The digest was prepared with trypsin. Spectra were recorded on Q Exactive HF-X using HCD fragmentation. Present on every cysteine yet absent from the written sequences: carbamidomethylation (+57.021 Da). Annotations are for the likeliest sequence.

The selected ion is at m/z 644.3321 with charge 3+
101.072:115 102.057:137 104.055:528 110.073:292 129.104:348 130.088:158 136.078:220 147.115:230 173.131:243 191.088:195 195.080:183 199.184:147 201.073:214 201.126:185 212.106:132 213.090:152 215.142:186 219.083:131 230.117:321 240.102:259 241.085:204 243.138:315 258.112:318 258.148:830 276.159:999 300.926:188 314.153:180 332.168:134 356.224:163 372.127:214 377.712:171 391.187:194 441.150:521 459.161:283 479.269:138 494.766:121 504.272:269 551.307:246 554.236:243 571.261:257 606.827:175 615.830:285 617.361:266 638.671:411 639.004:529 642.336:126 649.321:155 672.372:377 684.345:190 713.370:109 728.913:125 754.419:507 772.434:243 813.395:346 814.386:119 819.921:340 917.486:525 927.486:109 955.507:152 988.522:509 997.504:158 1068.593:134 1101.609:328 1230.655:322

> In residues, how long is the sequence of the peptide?
Its length is 16 residues.

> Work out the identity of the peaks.
y1 = 147.115, y2 = 276.159, y3 = 391.187, y4 = 504.272, y5 = 617.361, y6 = 754.419, y6^2+ = 377.712, y7 = 917.486, y8 = 988.522, y8^2+ = 494.766, y9 = 1101.609, y9^2+ = 551.307, y10 = 1230.655, y10^2+ = 615.830, y11^2+ = 672.372, y12^2+ = 728.913, y13^2+ = 772.434, b2 = 241.085, y1-H2O = 129.104, y1-NH3 = 130.088, y2-H2O = 258.148, y10-H2O^2+ = 606.827, a2 = 213.090, int. SL-CO = 173.131, int. SL = 201.126, int. IE-CO = 215.142, int. IE = 243.138, int. LIE = 356.224, int. HILD = 479.269, imm. Q = 101.072, imm. E = 102.057, imm. M = 104.055, imm. H = 110.073, imm. Y = 136.078

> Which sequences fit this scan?
[Gln->pyro-Glu]-QEM[Oxidation]SLIELAYHILDEK, almost certain

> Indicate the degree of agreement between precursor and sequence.
With a calculated m/z of 644.3204, the error comes to +18.2 ppm.

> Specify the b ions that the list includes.
b2.

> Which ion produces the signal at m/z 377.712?
The peak at m/z 377.712 is the ion y6^2+, which here means the last 6 residues (HILDEK), charge 2+.

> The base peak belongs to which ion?
The peak at m/z 276.159 comes from y2, that is, the last 2 residues (EK), charge 1+.